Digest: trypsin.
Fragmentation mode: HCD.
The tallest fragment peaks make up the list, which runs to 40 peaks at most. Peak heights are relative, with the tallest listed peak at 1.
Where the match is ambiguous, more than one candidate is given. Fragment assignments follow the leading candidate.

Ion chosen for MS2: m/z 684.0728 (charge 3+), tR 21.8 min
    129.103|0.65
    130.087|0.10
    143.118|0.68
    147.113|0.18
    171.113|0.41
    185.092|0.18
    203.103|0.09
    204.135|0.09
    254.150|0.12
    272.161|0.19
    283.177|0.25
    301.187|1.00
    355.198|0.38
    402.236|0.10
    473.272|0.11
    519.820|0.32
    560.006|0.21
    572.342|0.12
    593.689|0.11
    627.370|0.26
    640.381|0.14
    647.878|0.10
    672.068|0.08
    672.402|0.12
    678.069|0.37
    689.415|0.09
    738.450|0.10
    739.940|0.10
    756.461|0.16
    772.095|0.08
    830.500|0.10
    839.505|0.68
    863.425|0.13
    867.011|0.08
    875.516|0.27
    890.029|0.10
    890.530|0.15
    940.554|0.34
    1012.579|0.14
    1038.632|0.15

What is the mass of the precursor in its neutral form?
2049.197 Da, the result of (m/z minus 1.00728) times 3.

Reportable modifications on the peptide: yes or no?
No.

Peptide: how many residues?
It has 22 residues.

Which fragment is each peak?
y1-H2O = 129.103, y1-NH3 = 130.087, a2 = 143.118, y1 = 147.113, b2 = 171.113, internal TT-H2O = 185.092, internal TT = 203.103, y2 = 204.135, b3-H2O = 254.150, b3 = 272.161, y3-H2O = 283.177, y3 = 301.187, b4-H2O = 355.198, y4 = 402.236, y5 = 473.272, y11 2+ = 519.820, y6 = 572.342, y19 3+ = 593.689, y20 3+ = 627.370, b14 2+ = 647.878, prec-H2O 3+ = 678.069, y15-H2O 2+ = 689.415, y8-H2O = 738.450, b16 2+ = 739.940, y8 = 756.461, y18-H2O 2+ = 830.500, y18 2+ = 839.505, b19 2+ = 875.516, y19 2+ = 890.029, y19 2+ isotope = 890.530, y20 2+ = 940.554, b11 = 1012.579, y11 = 1038.632

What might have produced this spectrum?
AVTTPGKKGATPGKALVATPGK
Conf.: confident